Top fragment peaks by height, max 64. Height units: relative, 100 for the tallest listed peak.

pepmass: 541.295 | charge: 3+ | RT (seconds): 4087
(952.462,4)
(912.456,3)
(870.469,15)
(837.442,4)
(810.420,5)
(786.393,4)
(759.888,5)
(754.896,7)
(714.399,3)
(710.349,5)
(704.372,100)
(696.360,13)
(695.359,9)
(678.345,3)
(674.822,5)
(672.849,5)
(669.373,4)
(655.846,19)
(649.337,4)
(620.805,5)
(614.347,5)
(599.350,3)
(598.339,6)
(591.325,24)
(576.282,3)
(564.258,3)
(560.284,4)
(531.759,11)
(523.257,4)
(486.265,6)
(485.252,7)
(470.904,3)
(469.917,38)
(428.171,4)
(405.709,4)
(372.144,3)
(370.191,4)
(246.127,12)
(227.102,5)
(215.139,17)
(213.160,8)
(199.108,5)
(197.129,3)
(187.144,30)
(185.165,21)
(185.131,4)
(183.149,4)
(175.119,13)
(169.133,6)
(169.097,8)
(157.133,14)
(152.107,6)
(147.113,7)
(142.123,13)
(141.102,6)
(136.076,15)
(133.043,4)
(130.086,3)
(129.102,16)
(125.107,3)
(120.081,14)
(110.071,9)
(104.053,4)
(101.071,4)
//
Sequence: LTPELRNEALYFR (prob. 99%)
Chemical formula: C74H116N20O21
Calculated monoisotopic mass: 1620.8624 Da
Backbone bonds with an ion: 9 of 12
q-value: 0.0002
Residues the ladder does not order: L5-R6, N7-E8, Y11-F12
What each peak is:
  175.119 y1
  485.252 y3
  598.339 y4
  669.373 y5
  912.456 y7
  591.325 y9 2+
  655.846 y10 2+
  704.372 y11 2+
  469.917 y11 3+
  754.896 y12 2+
  215.139 b2
  197.129 b2-H2O
  187.144 a2
  199.108 internal TP
  227.102 internal PE
  120.081 imm F
  136.076 imm Y

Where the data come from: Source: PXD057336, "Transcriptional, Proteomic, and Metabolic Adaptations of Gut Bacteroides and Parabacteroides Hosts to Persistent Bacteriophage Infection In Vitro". The protein sample was treated with trypsin for digestion. Recorded with HCD fragmentation (instrument: Orbitrap Exploris 480).